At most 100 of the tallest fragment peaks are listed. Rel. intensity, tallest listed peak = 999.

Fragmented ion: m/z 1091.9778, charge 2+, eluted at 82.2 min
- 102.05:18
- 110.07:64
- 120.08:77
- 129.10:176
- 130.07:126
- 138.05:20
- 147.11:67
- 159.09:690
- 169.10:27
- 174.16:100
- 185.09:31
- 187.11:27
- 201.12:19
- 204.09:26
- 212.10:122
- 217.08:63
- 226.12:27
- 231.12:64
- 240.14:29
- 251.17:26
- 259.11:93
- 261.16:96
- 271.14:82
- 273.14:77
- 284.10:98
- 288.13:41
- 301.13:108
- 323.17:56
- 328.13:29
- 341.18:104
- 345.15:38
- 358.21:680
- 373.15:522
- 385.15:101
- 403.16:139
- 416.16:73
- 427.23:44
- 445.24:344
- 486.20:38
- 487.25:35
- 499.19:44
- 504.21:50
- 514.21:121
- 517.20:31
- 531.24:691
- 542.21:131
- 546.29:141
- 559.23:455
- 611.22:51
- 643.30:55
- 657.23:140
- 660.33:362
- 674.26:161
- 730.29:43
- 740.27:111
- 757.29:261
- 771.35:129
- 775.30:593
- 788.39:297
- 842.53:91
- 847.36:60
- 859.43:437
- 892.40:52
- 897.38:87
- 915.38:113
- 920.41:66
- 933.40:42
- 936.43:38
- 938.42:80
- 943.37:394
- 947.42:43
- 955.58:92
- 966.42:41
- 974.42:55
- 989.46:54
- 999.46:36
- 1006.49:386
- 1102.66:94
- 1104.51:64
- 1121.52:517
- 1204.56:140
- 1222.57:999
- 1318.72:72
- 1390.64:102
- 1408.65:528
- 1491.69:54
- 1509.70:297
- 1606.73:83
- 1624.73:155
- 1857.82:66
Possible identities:
1) [-17.0265]-QFNWDTWTDFAQNTSPNK, 99%
Mods: cyclisation to pyroglutamate on the N-terminus | Molecular formula: C99H131N25O32 | Theoretical neutral mass: 2181.9392 Da | Intensity explained: 78% | Residues whose order the peaks leave open: Q1-F2
Fragment assignments:
120.08	imm F
147.11	y1
159.09	imm W
185.09	int. SP
212.10	int. PN
217.08	int. DT
259.11	b2
261.16	y2
288.13	int. TW
301.13	int. NW
341.18	y3-NH3
345.15	a3
358.21	y3
373.15	b3
403.16	int. WDT
416.16	int. NWD
427.23	y4-H2O
445.24	y4
504.21	int. DTWT
517.20	int. NWDT
531.24	a4
542.21	b4-NH3
546.29	y5
559.23	b4
643.30	y6-NH3
657.23	b5-NH3
660.33	y6
674.26	b5
757.29	b6-H2O
775.30	b6
788.39	y7
859.43	y8
943.37	b7-H2O
989.46	y9-NH3
1006.49	y9
1121.52	y10
1204.56	y11-H2O
1222.57	y11
1390.64	y12-H2O
1408.65	y12
1491.69	y13-H2O
1509.70	y13
1624.73	y14

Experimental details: For digestion, trypsin was used.